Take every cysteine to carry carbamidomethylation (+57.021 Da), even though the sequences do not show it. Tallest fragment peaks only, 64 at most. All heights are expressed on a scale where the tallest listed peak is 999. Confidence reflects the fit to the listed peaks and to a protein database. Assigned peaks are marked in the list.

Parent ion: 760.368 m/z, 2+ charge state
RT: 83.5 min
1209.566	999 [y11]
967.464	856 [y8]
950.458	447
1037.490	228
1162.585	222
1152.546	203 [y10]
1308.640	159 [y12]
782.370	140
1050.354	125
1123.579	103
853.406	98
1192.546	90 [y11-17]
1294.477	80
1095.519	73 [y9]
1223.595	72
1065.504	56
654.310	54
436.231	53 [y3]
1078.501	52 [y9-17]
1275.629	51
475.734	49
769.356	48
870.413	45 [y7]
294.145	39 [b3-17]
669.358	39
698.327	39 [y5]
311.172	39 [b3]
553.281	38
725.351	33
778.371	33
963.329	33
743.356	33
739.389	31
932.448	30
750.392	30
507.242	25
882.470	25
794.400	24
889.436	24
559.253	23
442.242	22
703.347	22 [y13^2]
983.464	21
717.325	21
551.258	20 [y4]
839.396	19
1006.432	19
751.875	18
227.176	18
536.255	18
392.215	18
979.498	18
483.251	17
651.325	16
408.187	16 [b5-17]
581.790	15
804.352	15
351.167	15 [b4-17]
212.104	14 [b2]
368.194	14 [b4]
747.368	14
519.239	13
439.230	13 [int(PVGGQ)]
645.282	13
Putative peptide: NPVGGQPTAFDFNR
Chance of being right: 99%
Modifications: none
Molecular formula: C67H98N20O21
Theoretical neutral mass: 1518.7215 Da
Explained intensity: 53%
Source protein: Nuclear associated protein, putative (BN1205_091630, B6KFA1)
Location: 246-259
Taxon: Toxoplasma gondii
Residues the ladder does not order: T8-A9, F12-R14
Probable co-eluting peptide: SKNPEIVNTASVSPAGAFDASSK/3 at m/z 759.72, with 392.215 (y4); 507.242 (y5); 654.310 (y6); 669.358 (b6); 725.351 (y7); 782.370 (y8); 853.406 (y9); 882.470 (b8); 950.458 (y10); 1037.490 (y11); 1223.595 (y13)

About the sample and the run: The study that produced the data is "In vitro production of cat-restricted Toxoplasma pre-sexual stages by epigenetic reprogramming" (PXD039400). Species in the dataset: Homo sapiens and Toxoplasma gondii RH. Experimental condition: strain: RH AP2XII-1 mAID / AP2XI-2 mAID; material: infected human foreskin fibroblast cells; genotype: AP2XII-1 and AP2XI-2 conditional double knockdown (auxin-inducible degron); treatment: indole-3-acetic acid (AP2 depletion); time: 48 h; medium: DMEM with 10% fetal bovine serum. The protease here was trypsin. Acquisition was done on Q Exactive HF.